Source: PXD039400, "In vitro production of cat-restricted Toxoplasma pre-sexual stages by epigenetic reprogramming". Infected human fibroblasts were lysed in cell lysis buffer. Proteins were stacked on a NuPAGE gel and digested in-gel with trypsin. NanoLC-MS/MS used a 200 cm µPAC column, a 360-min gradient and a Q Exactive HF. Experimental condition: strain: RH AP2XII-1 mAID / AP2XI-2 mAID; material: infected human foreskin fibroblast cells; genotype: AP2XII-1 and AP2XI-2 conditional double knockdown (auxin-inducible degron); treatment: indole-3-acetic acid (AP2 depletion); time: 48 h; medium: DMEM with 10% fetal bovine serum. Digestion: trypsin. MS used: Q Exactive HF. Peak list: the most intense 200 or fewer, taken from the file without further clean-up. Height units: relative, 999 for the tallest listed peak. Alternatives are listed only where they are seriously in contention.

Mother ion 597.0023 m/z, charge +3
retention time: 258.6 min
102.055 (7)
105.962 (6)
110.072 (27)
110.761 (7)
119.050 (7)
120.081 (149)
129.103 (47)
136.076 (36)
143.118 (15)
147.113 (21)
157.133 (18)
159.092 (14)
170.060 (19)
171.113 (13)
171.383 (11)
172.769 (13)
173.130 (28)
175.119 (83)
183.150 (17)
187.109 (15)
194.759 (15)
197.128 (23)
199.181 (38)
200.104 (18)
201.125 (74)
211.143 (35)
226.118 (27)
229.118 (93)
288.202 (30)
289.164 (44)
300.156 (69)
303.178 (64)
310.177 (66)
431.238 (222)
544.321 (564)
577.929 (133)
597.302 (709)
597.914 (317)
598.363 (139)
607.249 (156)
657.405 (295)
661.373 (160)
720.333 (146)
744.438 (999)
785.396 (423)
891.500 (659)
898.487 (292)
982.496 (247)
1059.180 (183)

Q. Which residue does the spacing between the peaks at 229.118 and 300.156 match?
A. Taking the difference yields 71.038, in agreement with alanine (A), residue mass 71.037.

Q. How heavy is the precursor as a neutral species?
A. 1787.985 Da. Working: subtract the proton mass 1.00728 from the m/z, then multiply by 3.

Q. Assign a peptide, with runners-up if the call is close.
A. VEALKDEIFSLLQQR
Confidence: 99%

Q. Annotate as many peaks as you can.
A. y1 = 175.119 | y2 = 303.178 | y3 = 431.238 | y4 = 544.321 | y5 = 657.405 | y6 = 744.438 | y7 = 891.500 | b2 = 229.118 | b3 = 300.156 | b8 = 898.487 | a2 = 201.125 | imm. E = 102.055 | imm. F = 120.081

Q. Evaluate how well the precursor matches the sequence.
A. Expected m/z 597.0000; deviation +3.9 ppm.

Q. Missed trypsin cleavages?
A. 1 in total, after K5.